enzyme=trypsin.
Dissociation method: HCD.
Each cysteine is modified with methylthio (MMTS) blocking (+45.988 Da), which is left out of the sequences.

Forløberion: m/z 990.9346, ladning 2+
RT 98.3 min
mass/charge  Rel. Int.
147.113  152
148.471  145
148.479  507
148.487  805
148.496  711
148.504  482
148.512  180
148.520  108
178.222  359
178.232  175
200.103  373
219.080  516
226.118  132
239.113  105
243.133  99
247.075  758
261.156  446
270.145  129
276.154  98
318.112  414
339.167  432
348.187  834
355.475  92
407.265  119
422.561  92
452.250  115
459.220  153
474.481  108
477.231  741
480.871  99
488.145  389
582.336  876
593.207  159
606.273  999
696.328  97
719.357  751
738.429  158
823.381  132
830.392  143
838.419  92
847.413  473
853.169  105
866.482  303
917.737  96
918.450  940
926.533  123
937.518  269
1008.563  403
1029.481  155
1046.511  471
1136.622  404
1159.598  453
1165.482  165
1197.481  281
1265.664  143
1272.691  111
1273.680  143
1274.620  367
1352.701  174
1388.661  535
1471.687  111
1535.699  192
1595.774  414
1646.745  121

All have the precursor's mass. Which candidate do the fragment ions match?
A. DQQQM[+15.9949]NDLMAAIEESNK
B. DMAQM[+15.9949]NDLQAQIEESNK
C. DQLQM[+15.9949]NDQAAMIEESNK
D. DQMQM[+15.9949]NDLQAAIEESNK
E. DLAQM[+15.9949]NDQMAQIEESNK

DMAQM[+15.9949]NDLQAQIEESNK, option B. Matching b and y ions: 6 for A, 16 for B, 6 for C, 6 for D and 8 for E.

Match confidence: confident, 99%
What each peak is: {"147.113": "y1", "200.103": "internal-AQ", "219.080": "a2", "243.133": "internal-IE", "247.075": "b2", "261.156": "y2", "318.112": "b3", "348.187": "y3", "459.220": "y4-H2O", "477.231": "y4", "593.207": "b5", "606.273": "y5", "719.357": "y6", "823.381": "y14-H2O^2", "830.392": "y7-NH3", "847.413": "y7", "918.450": "y8", "1029.481": "y9-NH3", "1046.511": "y9", "1159.598": "y10", "1274.620": "y11", "1388.661": "y12", "1535.699": "y13", "1646.745": "y14-NH3"}